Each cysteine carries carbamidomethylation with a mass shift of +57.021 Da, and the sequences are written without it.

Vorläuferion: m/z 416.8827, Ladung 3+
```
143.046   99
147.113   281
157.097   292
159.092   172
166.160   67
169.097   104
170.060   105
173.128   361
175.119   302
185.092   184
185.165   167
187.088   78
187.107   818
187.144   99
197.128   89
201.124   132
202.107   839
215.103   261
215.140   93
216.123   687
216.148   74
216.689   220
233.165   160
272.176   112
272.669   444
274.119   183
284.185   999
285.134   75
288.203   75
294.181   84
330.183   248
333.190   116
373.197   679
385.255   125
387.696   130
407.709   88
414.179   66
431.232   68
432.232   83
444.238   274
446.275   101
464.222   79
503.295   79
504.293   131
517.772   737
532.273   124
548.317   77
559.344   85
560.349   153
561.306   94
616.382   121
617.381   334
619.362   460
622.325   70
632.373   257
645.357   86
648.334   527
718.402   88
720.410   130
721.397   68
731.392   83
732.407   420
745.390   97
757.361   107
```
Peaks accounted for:
y1 175.119
a2 187.107
b2 215.103
y5(2+) 272.669
y6(2+) 330.183
y7(2+) 387.696
y8(2+) 444.238
y9(2+) 517.772
y7-NH3 757.361
Sequences that fit:
1. DVFIDDGGVRR	99%
Monoisotopic mass: 1247.6258 Da
Error: +0.3 ppm
Matched intensity: 24%
Cleavages seen: 6 of 10
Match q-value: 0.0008
Protein's organism: Bos taurus

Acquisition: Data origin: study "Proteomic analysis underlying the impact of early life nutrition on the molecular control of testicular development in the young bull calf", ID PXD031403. The biological source of the sample is Bos taurus. Recorded for this sample: material: testes parenchyma. Protease used: trypsin. The spectra come from Q Exactive, and fragmentation was by HCD.